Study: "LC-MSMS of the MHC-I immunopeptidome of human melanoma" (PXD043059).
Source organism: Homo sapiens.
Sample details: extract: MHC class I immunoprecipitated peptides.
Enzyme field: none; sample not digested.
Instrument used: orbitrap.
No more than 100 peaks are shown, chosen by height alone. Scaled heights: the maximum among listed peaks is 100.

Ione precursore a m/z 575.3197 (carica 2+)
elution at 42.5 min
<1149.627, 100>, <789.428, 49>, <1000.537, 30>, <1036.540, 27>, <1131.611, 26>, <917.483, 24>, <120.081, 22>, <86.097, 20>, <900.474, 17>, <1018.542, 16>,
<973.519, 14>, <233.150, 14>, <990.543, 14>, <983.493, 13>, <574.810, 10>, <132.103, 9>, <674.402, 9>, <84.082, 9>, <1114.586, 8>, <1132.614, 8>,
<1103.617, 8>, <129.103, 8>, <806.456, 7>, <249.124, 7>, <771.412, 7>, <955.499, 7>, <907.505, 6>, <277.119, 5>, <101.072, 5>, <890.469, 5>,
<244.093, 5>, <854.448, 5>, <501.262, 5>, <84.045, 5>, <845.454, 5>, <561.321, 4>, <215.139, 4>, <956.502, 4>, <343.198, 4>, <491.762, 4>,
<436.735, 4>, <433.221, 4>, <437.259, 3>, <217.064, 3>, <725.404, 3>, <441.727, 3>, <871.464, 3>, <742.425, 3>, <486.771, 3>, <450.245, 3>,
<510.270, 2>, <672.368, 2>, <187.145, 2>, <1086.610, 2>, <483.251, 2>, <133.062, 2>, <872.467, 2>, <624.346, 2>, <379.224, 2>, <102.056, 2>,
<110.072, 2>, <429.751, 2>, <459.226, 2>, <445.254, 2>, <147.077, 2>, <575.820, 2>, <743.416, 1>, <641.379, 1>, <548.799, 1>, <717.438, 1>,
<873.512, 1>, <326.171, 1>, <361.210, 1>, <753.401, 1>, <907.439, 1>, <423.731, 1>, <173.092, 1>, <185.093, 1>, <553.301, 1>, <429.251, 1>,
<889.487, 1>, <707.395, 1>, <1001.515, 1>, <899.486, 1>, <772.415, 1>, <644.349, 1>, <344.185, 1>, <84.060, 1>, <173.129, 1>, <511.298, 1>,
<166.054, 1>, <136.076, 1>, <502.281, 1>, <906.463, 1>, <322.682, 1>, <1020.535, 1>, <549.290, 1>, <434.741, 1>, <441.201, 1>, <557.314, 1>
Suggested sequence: FERKLDQTI (confident, 99%)
Modifications: none; Formula: C51H84N14O16; Error: +5.1 ppm; Bond coverage: 7 of 8; Order not fixed by the main ion series: F1-E2
Fragment annotation: {"84.045": "immonium E-18", "84.082": "immonium K-17", "86.097": "immonium L/I", "101.072": "immonium Q", "102.056": "immonium E", "120.081": "immonium F", "132.103": "y1", "215.139": "y2-18", "233.150": "y2", "244.093": "DQ internal", "249.124": "a2", "277.119": "b2", "343.198": "y3-18", "344.185": "y3-17", "361.210": "y3", "433.221": "b3", "437.259": "y7^2", "450.245": "b7-18^2", "501.262": "b8-17^2", "561.321": "b4", "674.402": "b5", "771.412": "b6-18", "772.415": "b6-18 iso1", "789.428": "b6", "873.512": "y7", "889.487": "a7", "899.486": "b7-18", "917.483": "b7", "990.543": "a8", "1001.515": "b8-17", "1018.542": "b8", "1149.627": "p"}